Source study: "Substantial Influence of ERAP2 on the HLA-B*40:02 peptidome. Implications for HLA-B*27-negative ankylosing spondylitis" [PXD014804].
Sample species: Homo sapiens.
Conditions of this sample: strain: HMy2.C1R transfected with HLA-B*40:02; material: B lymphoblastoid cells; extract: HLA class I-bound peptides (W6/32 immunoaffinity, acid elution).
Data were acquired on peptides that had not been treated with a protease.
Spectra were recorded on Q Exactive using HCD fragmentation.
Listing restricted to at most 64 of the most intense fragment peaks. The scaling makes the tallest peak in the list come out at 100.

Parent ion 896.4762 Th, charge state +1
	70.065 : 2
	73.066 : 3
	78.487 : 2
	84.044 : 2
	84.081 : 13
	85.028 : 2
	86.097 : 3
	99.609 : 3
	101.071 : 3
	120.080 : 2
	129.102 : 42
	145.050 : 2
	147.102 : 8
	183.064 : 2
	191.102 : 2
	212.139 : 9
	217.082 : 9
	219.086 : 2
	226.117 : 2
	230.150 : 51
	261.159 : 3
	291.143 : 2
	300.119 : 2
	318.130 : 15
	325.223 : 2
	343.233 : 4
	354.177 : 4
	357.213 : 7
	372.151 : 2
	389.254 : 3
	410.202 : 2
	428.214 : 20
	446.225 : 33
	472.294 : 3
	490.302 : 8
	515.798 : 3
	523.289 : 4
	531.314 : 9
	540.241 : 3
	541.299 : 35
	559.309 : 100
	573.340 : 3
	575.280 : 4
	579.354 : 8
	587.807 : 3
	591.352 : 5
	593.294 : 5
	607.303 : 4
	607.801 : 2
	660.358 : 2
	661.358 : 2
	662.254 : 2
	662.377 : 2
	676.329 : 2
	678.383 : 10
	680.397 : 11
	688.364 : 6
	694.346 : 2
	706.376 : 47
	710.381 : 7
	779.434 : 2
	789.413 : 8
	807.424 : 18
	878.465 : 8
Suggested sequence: SETKIFTA (secure, 99%)
PTMs: none; Elemental formula: C40H65N9O14; Calculated monoisotopic mass: 895.4651 Da; Matched intensity: 75%; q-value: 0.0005; Neutral mass: 895.469 Da
Marked peaks:
mz,ion
191.102,y2
579.354,y5
680.397,y6
217.082,b2
318.130,b3
446.225,b4
559.309,b5
706.376,b6
807.424,b7
428.214,b4-18
541.299,b5-18
688.364,b6-18
789.413,b7-18
531.314,a5
678.383,a6
779.434,a7
878.465,prec-18
212.139,int TK-18
230.150,int TK
261.159,int IF
325.223,int TKI-18
343.233,int TKI
389.254,int KIF
490.302,int TKIF
84.044,immonium E-18
84.081,immonium K-17
86.097,immonium L/I
120.080,immonium F